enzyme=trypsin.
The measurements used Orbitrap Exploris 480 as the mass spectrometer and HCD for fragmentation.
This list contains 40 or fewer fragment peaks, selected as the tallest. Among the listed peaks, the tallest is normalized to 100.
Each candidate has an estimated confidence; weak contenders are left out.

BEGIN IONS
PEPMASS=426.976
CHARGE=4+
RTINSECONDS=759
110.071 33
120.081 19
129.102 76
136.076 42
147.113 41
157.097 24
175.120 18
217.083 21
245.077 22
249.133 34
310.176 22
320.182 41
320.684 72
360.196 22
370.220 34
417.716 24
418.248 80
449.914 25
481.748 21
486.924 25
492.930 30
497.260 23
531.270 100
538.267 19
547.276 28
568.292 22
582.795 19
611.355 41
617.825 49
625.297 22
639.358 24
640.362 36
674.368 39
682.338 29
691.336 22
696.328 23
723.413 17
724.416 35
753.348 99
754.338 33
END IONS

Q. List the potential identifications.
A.
  IDEIVREPAGGAHANR: firm, 99%

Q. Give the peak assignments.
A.
110.071	imm H
175.120	y1
249.133	y4++
360.196	y3
449.914	y13+++
492.930	y14+++
497.260	y4
531.270	y15+++
568.292	y5
617.825	y12++
674.368	y13++
682.338	y7